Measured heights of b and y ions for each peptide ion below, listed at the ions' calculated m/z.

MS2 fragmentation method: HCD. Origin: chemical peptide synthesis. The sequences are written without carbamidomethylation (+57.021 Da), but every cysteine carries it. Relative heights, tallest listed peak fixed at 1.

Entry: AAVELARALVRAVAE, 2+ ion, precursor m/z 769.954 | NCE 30
    143.081; 0.11 b2
    148.060; 1.00 y1
    219.098; 0.54 y2
    242.150; 0.26 b3
    318.166; 0.04 y3
    371.193; 0.32 b4
    389.203; 0.07 y4
    448.272; 0.06 b9++
    484.277; 0.15 b5
    492.801; 0.06 y9++
    497.806; 0.15 b10++
    545.304; 0.17 y5
    555.314; 0.07 b6
    575.856; 0.59 b11++
    584.862; 0.88 y11++
    611.375; 0.18 b12++
    644.373; 0.12 y6
    649.383; 0.04 y12++
    660.909; 0.30 b13++
    696.428; 0.72 b14++
    698.917; 0.05 y13++
    711.415; 0.18 b7
    734.436; 0.03 y14++
    757.457; 0.15 y7
    782.452; 0.06 b8
    828.494; 0.25 y8
    895.536; 0.13 b9
    984.595; 0.11 y9
    994.604; 0.10 b10

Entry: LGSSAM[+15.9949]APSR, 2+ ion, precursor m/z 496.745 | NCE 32
    171.113; 0.50 b2
    175.119; 0.08 y1
    258.145; 0.15 b3
    262.151; 0.04 y2
    289.142; 0.11 y5++
    324.660; 0.15 y6++
    345.177; 0.03 b4
    359.204; 0.57 y3
    368.176; 0.09 y7++
    411.692; 0.13 y8++
    416.214; 0.03 b5
    430.241; 0.74 y4
    440.203; 0.05 y9++
    577.276; 0.72 y5
    648.313; 0.59 y6
    735.345; 0.49 y7
    822.377; 0.51 y8
    879.399; 1.00 y9

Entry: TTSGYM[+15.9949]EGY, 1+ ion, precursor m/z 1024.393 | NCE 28
    182.081; 0.03 y1
    203.103; 0.04 b2
    239.103; 0.03 y2
    347.156; 0.10 b4
    510.219; 0.21 b5
    515.181; 1.00 y4
    657.255; 0.20 b6
    678.244; 0.25 y5
    735.265; 0.10 y6
    786.297; 0.28 b7
    822.297; 0.41 y7
    843.319; 0.13 b8
    923.345; 0.07 y8

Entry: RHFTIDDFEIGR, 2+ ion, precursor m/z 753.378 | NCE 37
    175.119; 0.49 y1
    232.140; 0.11 y2
    294.167; 0.05 b2
    345.224; 0.42 y3
    441.236; 0.05 b3
    443.214; 0.18 b7++
    474.267; 0.07 y4
    516.749; 0.04 b8++
    542.283; 0.05 b4
    581.270; 0.05 b9++
    621.336; 1.00 y5
    655.367; 0.07 b5
    666.323; 0.02 b11++
    675.328; 0.07 y11++
    736.362; 0.56 y6
    770.394; 0.40 b6
    851.389; 0.13 y7
    885.421; 0.75 b7
    964.473; 0.09 y8
    1032.490; 0.11 b8
    1065.521; 0.27 y9
    1161.532; 0.36 b9
    1212.589; 0.35 y10
    1331.638; 0.07 b11
    1349.648; 0.33 y11

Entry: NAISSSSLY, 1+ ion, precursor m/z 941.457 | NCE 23
    186.087; 0.15 b2
    295.165; 0.07 y2
    299.171; 0.82 b3
    382.197; 0.05 y3
    386.203; 0.49 b4
    469.229; 0.10 y4
    473.235; 0.23 b5
    556.261; 0.26 y5
    560.267; 0.36 b6
    643.293; 0.89 y6
    647.299; 0.69 b7
    756.377; 0.39 y7
    760.384; 1.00 b8
    827.415; 0.03 y8

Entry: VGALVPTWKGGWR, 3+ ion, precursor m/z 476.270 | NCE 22
    157.097; 0.16 b2
    228.134; 0.09 b3
    341.218; 0.08 b4
    440.287; 0.02 b5
    475.241; 0.02 y4
    476.784; 0.03 b9++
    494.262; 0.38 y8++
    543.796; 0.29 y9++
    600.338; 0.22 y10++
    635.856; 0.40 y11++
    664.367; 1.00 y12++
    987.516; 0.08 y8

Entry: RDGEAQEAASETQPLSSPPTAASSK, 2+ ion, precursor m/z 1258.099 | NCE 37
    147.113; 0.05 y1
    234.145; 0.10 y2
    272.135; 0.12 b2
    321.177; 0.19 y3
    392.214; 0.14 y4
    458.199; 0.08 b4
    463.251; 0.14 y5
    529.237; 0.03 b5
    564.299; 0.02 y6
    657.295; 0.05 b6
    661.352; 0.18 y7
    758.404; 1.00 y8
    786.338; 0.16 b7
    845.436; 0.12 y9
    857.375; 0.07 b8
    928.412; 0.14 b9
    932.468; 0.07 y10
    1015.444; 0.06 b10
    1142.605; 0.12 y12
    1144.487; 0.12 b11
    1245.534; 0.10 b12
    1373.593; 0.28 b13
    1583.730; 0.04 b15
    1670.762; 0.05 b16
    1757.794; 0.11 b17

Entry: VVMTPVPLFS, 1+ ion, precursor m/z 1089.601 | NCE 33
    199.144; 0.21 b2
    253.118; 0.25 y2
    330.185; 0.12 b3
    431.232; 0.23 b4
    463.255; 1.00 y4
    528.285; 0.18 b5
    627.353; 0.11 b6
    659.376; 0.16 y6

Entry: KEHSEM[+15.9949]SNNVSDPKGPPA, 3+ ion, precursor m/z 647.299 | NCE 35
    187.108; 0.23 y2
    258.145; 0.03 b2
    283.668; 0.05 y6++
    284.160; 0.39 y3
    341.182; 0.21 y4
    379.661; 0.03 b6++
    395.204; 0.09 b3
    423.177; 0.03 b7++
    469.277; 0.05 y5
    480.198; 0.17 b8++
    482.236; 0.04 b4
    537.219; 0.63 b9++
    566.330; 1.00 y6
    586.754; 0.18 b10++
    611.278; 0.05 b5
    630.270; 0.03 b11++
    681.357; 0.10 y7
    687.783; 0.04 b12++
    758.314; 0.05 b6
    768.389; 0.45 y8
    845.346; 0.03 b7
    867.457; 0.07 y9
    877.394; 0.02 b16++
    959.389; 0.05 b8
    981.500; 0.02 y10
    1073.432; 0.07 b9

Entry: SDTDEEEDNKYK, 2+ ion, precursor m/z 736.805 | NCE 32
    147.113; 0.38 y1
    203.066; 0.95 b2
    304.114; 0.27 b3
    310.176; 0.58 y2
    419.141; 0.24 b4
    438.271; 0.19 y3
    527.738; 0.19 y8++
    548.183; 0.17 b5
    552.314; 0.41 y4
    585.251; 0.24 y9++
    635.775; 1.00 y10++
    667.341; 0.40 y5
    677.226; 0.08 b6
    693.289; 0.23 y11++
    796.384; 0.65 y6
    806.269; 0.06 b7
    921.296; 0.05 b8
    925.426; 0.84 y7
    1054.469; 0.71 y8
    1169.496; 0.57 y9
    1270.543; 0.34 y10
    1326.497; 0.13 b11

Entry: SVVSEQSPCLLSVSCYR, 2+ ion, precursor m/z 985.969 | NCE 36
    175.119; 0.11 y1
    187.108; 0.49 b2
    286.176; 0.17 b3
    338.182; 0.03 y2
    373.208; 0.03 b4
    498.213; 0.04 y3
    585.245; 0.30 y4
    627.802; 0.04 y10++
    684.313; 0.12 y5
    771.345; 0.45 y6
    884.429; 0.28 y7
    997.514; 0.13 y8
    1157.544; 0.06 y9
    1254.597; 1.00 y10
    1341.629; 0.34 y11
    1469.688; 0.11 y12
    1598.730; 0.04 y13

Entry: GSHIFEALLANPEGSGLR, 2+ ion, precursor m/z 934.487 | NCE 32
    175.119; 0.06 y1
    282.120; 1.00 b3
    345.224; 0.02 y3
    395.204; 0.43 b4
    432.257; 0.02 y4
    489.278; 0.14 y5
    542.272; 0.16 b5
    671.315; 0.19 b6
    715.373; 0.36 y7
    742.352; 0.32 b7
    829.416; 0.32 y8
    855.436; 0.29 b8
    862.460; 0.04 y16++
    900.453; 0.58 y9
    968.520; 0.15 b9
    1013.537; 0.50 y10
    1039.557; 0.10 b10
    1126.621; 0.39 y11
    1153.600; 0.04 b11
    1197.659; 0.46 y12
    1326.701; 0.37 y13
    1473.770; 0.77 y14
    1586.854; 0.18 y15

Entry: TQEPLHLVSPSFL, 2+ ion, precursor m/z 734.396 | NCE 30
    132.102; 0.29 y1
    230.114; 0.88 b2
    279.170; 0.84 y2
    359.156; 0.46 b3
    463.255; 0.77 y4
    503.272; 0.17 b9++
    550.287; 0.40 y5
    595.314; 0.18 b11++
    706.352; 0.27 b6
    819.436; 0.46 b7
    918.504; 1.00 b8
    1005.536; 0.65 b9
    1109.635; 0.18 y10
    1189.621; 0.54 b11
    1238.678; 0.23 y11

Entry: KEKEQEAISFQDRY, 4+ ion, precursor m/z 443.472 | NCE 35
    182.081; 0.17 y1
    227.108; 0.02 y3++
    258.145; 0.04 b2
    291.138; 0.05 y4++
    338.182; 0.39 y2
    348.517; 0.02 b9+++
    364.672; 0.03 y5++
    386.240; 0.02 b3
    386.695; 0.07 b6++
    422.214; 0.37 b7++
    453.209; 0.91 y3
    478.756; 0.13 b8++
    515.282; 0.04 b4
    522.272; 0.14 b9++
    581.268; 1.00 y4
    595.806; 0.02 b10++
    643.341; 0.03 b5
    728.336; 0.10 y5
    772.384; 0.05 b6
    815.368; 0.03 y6
    843.421; 0.15 b7
    956.505; 0.02 b8
    1043.537; 0.02 b9